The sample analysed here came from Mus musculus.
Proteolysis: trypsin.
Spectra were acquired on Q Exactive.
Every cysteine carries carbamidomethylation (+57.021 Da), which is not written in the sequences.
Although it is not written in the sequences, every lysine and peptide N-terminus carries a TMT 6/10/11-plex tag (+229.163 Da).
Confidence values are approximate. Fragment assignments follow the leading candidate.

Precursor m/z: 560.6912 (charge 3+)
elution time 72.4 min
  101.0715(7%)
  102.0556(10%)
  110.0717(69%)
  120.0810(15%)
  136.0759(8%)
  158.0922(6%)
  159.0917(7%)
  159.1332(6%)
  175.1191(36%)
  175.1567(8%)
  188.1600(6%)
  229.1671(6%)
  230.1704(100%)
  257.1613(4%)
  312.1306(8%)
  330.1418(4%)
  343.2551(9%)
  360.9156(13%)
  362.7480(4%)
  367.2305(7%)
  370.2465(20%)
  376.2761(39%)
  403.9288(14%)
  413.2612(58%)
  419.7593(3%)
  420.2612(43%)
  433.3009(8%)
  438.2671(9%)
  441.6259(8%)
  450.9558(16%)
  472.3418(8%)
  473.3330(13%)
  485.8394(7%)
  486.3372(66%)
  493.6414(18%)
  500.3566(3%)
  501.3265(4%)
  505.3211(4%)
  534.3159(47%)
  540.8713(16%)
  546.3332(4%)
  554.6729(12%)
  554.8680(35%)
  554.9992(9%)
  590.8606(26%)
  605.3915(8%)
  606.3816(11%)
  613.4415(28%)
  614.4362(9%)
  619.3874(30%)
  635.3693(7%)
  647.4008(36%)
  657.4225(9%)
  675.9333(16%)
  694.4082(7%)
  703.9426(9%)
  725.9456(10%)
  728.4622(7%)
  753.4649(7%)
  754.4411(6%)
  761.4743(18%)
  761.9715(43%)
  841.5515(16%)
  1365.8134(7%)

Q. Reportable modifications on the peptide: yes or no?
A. No.

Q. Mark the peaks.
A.
immonium H	110.0717
y1-NH3	158.0922
y1	175.1191
intact tag	230.1704
y2-NH3	257.1613
b2^2	362.7480
b1	367.2305
y3-NH3	370.2465
b3^2	420.2612
y4	500.3566
b5^2	534.3159
b6^2	590.8606
y5	613.4415
b7^2	647.4008
y9^2	657.4225
b8^2	703.9426
y6	728.4622
y7	841.5515

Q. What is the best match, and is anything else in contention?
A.
1) HKDIDILIVR, 99%

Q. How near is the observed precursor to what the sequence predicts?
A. The deviation from the calculated m/z of 560.6906 is +1.1 ppm.

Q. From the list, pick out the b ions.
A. b1, b2, b3, b5, b6, b7 and b8.

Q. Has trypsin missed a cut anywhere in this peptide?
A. The missed-cleavage count is 1, with no cut after K2.

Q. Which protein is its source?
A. Isocitrate dehydrogenase [NAD] subunit gamma 1, mitochondrial (Idh3g, P70404), residues 158 to 167.